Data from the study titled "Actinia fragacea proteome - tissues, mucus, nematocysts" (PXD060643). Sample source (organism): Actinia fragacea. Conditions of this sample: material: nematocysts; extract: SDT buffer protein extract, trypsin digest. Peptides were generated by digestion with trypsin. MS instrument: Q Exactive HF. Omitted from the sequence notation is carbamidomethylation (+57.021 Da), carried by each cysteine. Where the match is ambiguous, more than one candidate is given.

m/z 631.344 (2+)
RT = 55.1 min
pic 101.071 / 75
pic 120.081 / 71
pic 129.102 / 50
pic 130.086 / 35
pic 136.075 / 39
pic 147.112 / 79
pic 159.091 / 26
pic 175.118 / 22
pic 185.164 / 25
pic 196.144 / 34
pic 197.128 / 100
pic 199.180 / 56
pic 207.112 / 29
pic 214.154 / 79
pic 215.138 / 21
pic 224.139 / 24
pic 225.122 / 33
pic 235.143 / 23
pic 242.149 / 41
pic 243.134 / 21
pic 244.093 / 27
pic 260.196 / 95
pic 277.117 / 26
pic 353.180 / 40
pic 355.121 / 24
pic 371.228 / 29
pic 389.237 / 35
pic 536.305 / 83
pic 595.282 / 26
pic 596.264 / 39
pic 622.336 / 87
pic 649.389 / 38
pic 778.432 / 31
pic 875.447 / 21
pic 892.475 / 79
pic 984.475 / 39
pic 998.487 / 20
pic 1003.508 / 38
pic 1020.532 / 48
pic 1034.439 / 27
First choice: no confident match
Neutral mass: 1260.673 Da